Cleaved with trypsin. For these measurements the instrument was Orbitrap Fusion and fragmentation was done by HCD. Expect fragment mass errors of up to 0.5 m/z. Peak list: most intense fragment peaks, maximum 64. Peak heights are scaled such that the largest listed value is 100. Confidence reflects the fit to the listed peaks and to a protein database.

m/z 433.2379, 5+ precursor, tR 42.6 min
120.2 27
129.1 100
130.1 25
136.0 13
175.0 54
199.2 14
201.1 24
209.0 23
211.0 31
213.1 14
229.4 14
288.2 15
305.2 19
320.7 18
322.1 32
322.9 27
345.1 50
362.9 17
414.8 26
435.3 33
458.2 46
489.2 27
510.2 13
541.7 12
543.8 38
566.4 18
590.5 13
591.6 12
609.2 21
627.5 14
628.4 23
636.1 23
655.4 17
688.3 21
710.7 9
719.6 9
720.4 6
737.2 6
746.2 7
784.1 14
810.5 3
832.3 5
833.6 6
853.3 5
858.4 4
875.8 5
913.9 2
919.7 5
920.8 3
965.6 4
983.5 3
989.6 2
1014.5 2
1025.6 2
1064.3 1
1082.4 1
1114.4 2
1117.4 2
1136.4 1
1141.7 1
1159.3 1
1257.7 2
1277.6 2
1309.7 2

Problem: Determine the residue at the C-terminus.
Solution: R, arginine.

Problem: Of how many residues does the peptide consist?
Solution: Its length is 18 residues.

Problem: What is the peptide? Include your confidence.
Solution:
1) VKPSSPEKEVERDVFLFR (99%)

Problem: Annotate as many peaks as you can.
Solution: Imm-F 120.2, y1 175.0, b2-NH3 211.0, y2-NH3 305.2, y2 322.1, y3 435.3, b10²⁺ or y8²⁺ 541.7, y10²⁺ 655.4, y17³⁺ 688.3, y11²⁺ 719.6, y12²⁺ 784.1, y13²⁺ 832.3, b8 853.3, y14²⁺ 875.8, y15²⁺ 919.7, y10 1309.7

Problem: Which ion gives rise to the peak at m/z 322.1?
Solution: The m/z 322.1 peak is y2, meaning the last 2 residues (FR), charge 1+.

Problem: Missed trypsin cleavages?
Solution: Missed cleavages: 2; C-terminal to K8 and R12.

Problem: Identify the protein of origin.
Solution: Coatomer subunit epsilon (cope.L, A0A1L8HXP4), residues 32 to 49.

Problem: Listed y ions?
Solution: y1, y2, y3, y10, y11, y12, y13, y14, y15 and y17.